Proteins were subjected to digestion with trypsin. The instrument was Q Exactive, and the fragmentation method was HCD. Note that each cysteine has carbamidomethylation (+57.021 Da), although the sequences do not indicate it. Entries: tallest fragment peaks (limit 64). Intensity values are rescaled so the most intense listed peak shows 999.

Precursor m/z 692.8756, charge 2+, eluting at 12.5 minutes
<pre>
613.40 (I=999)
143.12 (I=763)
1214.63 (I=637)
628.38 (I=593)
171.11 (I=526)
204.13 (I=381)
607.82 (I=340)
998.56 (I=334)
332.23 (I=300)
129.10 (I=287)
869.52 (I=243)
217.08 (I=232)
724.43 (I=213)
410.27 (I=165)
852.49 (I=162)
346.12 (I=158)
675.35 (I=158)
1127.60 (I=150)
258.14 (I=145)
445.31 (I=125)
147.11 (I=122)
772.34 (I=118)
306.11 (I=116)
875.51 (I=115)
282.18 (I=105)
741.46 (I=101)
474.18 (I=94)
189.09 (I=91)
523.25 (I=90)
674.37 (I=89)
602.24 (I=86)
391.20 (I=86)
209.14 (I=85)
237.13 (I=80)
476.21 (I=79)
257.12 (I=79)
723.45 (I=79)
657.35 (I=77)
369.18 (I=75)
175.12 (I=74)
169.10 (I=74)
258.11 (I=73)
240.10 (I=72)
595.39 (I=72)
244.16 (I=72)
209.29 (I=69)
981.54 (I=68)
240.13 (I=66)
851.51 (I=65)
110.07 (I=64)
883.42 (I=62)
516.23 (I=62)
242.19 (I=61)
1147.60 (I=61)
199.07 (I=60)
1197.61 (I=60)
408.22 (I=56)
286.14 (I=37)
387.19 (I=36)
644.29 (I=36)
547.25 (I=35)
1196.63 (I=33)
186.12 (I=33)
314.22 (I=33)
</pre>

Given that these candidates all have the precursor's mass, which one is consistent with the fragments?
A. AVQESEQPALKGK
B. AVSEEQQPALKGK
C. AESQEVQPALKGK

B, namely AVSEEQQPALKGK.

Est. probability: 99%
Ions assigned: 613.40: y6+, 143.12: a2+, 1214.63: y11+, 171.11: b2+, 204.13: y2+, 607.82: y11++, 998.56: y9+, 332.23: y3+, 129.10: y1-H2O+, 869.52: y8+, 217.08: internal SE, 724.43: y7-NH3+, 410.27: internal PALK, 852.49: y8-NH3+, 346.12: internal SEE, 1127.60: y10+, 258.14: b3+, 445.31: y4+, 147.11: y1+, 772.34: b7+, 282.18: internal PAL, 741.46: y7+, 474.18: internal SEEQ, 189.09: internal SE-CO, 257.12: internal QQ, 657.35: y12++, 369.18: b4-H2O+, 169.10: internal PA, 258.11: internal EQ, 240.10: internal EQ-H2O, 240.13: b3-H2O+, 516.23: b5+, 242.19: internal LK, 199.07: internal SE-H2O, 1197.61: y11-NH3+, 387.19: b4+, 644.29: b6+, 1196.63: y11-H2O+, 186.12: y2-H2O+, 314.22: y3-H2O+